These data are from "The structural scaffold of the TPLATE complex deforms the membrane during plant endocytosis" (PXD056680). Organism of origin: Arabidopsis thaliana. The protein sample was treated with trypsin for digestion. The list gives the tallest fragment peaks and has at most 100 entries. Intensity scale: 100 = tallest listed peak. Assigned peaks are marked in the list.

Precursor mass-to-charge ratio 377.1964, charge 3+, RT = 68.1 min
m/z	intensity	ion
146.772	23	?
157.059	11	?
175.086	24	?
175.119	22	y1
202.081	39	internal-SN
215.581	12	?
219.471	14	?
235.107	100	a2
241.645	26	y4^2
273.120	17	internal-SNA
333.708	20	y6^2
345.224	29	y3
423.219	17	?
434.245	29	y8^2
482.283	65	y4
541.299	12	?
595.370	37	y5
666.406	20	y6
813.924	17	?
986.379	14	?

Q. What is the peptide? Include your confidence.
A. DFSNALHGLR
Posterior probability: 0.99
Alternatives: none close

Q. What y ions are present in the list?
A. y1, y3, y4, y5, y6 and y8.

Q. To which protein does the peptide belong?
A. Endonuclease or glycosyl hydrolase (AN1_LOCUS16600, A0A654FJZ8), residues 133 to 142; it is shared, with other genes numbering 3.

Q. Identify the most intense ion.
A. At m/z 235.107 the ion is a2, which denotes the first 2 residues (DF), charge 1+, minus CO.

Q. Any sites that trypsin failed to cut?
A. Missed cleavages: none.